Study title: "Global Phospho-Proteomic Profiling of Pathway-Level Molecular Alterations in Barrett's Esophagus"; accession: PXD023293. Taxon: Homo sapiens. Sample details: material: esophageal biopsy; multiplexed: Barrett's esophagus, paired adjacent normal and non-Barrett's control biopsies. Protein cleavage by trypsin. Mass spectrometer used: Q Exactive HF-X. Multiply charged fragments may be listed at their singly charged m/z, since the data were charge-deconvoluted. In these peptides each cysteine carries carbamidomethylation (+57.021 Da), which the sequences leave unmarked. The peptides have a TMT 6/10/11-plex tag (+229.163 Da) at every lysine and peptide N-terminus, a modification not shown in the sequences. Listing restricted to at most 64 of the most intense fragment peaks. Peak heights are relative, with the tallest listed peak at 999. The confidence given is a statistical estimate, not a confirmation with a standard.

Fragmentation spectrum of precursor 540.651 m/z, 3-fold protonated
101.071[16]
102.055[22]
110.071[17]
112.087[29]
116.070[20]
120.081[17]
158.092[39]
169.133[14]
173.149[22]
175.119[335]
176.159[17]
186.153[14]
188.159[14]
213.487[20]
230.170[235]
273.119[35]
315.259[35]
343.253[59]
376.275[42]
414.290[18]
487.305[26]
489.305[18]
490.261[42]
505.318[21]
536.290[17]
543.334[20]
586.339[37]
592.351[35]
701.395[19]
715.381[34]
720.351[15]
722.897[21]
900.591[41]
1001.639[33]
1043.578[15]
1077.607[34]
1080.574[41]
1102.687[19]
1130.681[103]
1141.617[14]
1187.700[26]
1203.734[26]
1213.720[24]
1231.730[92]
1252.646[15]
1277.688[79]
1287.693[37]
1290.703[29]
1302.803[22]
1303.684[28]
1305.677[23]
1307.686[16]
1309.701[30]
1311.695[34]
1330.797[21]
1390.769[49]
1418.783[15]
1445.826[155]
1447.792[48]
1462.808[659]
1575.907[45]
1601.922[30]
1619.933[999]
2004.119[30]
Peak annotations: [(175.119, "y1+ +R"), (490.261, "y4+ +TVD"), (720.351, "y6+ +TE"), (1077.607, "y7+ +K"), (1277.688, "y9+ +AE"), (343.253, "b1+ +L"), (414.290, "b2+ +A"), (543.334, "b3+ +E"), (900.591, "b4+ +K"), (1001.639, "b5+ +T"), (1130.681, "b6+ +E"), (1231.730, "b7+ +T"), (1330.797, "b8+ +V"), (1445.826, "b9+ +D"), (158.092, "y1-NH3+"), (273.119, "y2-NH3+"), (1213.720, "b7-H2O+"), (315.259, "a1+"), (1102.687, "a6+"), (1203.734, "a7+"), (1302.803, "a8+"), (1619.933, "parent+"), (102.055, "imm. E"), (112.087, "imm. R-NH3"), (230.170, "tag ion")]
Call: LAEKTETVDR
Reliability: 0.99
Lower-ranked matches: nothing close
Monoisotopic mass: 1618.9296 Da
Bond coverage: 9 of 9
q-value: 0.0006
From protein: Myosin-14 (MYH14, Q7Z406)
Protein positions: 1425-1434
Observed mass: 1618.931 Da